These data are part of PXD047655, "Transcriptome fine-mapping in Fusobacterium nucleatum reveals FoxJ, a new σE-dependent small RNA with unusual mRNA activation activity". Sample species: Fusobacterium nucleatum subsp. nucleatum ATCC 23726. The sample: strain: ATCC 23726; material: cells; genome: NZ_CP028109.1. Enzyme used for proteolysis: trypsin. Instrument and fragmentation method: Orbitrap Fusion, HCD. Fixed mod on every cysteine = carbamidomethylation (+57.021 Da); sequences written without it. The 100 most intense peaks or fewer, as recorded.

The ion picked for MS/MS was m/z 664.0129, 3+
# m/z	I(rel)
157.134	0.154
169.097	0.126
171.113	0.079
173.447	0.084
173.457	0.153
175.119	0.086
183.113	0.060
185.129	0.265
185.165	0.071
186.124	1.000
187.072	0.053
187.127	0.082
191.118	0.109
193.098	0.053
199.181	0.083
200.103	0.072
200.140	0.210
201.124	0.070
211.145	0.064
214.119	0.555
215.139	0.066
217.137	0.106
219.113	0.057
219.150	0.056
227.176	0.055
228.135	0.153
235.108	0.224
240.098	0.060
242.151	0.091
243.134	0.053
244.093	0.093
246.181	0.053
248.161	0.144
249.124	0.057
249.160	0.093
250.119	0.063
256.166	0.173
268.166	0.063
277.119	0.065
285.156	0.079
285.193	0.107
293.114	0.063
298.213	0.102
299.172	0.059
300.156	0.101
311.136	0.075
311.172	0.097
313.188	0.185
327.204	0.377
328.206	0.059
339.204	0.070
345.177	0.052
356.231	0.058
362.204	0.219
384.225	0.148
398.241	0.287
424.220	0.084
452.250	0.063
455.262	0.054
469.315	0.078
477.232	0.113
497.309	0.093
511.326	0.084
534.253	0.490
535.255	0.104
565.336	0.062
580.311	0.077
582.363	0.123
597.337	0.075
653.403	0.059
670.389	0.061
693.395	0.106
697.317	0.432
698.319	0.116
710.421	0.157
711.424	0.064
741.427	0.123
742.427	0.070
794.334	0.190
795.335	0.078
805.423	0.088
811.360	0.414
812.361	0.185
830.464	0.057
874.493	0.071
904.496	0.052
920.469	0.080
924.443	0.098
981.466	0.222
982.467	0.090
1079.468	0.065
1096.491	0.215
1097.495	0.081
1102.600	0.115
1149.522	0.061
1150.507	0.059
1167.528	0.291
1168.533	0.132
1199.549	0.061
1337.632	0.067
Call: NVIALAAGIADGLNYGDNTK (high)
Modifications: none
Intensity explained: 69%
Bonds covered: 17 of 19
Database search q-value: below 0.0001
From protein: Glycerol-3-phosphate dehydrogenase [NAD(P)+] (gpsA, Q8RF18)
Peak assignments: 157.13: internal IA-28, 171.11: internal GI, 185.13: internal IA, 186.12: a2, 187.07: internal AD, 187.13: a2 M+1, 200.10: internal AAG, 200.14: internal LN-28, 214.12: b2, 228.14: internal LN, 242.15: internal AGI, 244.09: internal ADG, 248.16: y2, 256.17: internal ALA, 285.16: internal GLN, 298.21: internal IAL, 300.16: internal IAD, 313.19: internal LAAG, 327.20: b3, 328.21: b3 M+1, 345.18: y3-17, 362.20: y3, 398.24: b4, 477.23: y4, 511.33: b5, 534.25: y5, 535.26: y5 M+1, 565.34: b6-17, 582.36: b6, 653.40: b7, 693.40: b8-17, 697.32: y6, 698.32: y6 M+1, 710.42: b8, 711.42: b8 M+1, 794.33: y7-17, 795.34: y7-17 M+1, 811.36: y7, 812.36: y7 M+1, 924.44: y8, 981.47: y9, 982.47: y9 M+1, 1079.47: y10-17, 1096.49: y10, 1097.50: y10 M+1, 1149.52: y11-18, 1150.51: y11-17, 1167.53: y11, 1168.53: y11 M+1, 1337.63: y13